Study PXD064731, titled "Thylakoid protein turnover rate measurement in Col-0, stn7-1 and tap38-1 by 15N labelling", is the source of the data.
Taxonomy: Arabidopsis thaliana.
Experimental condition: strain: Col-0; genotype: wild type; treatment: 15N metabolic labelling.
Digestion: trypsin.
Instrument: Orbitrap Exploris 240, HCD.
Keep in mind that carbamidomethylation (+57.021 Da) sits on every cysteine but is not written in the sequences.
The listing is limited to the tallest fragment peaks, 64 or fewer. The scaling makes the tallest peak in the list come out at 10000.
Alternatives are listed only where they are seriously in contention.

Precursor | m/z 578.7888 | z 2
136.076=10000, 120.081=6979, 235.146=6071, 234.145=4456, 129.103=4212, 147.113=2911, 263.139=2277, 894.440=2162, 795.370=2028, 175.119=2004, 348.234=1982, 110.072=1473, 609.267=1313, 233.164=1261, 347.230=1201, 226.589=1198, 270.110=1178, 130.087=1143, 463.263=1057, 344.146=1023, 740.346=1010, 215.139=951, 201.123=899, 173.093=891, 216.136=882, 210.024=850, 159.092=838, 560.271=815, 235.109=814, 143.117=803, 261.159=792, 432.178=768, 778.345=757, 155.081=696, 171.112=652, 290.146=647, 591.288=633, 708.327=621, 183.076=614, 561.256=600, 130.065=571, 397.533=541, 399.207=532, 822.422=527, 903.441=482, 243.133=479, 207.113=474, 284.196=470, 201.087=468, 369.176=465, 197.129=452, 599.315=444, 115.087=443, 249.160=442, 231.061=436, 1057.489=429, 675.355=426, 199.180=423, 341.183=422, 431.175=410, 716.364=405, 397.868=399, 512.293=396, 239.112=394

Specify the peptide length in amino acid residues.
The peptide has 10 residues.

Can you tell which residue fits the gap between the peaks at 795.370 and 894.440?
Taking the difference yields 99.070, in agreement with valine (V), residue mass 99.068.

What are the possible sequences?
  VYVSVFGDDR: 99%

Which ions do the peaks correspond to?
136.076 immonium Y; 120.081 immonium F; 235.146 a2; 263.139 b2; 894.440 y8; 795.370 y7; 175.119 y1; 609.267 y5; 778.345 y7-NH3; 290.146 y2; 708.327 y6; 231.061 int DD; 1057.489 y9

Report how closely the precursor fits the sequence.
A theoretical m/z of 578.7853 puts the error at +6.1 ppm.

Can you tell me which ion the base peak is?
m/z 136.076 is immonium Y: the immonium ion of tyrosine.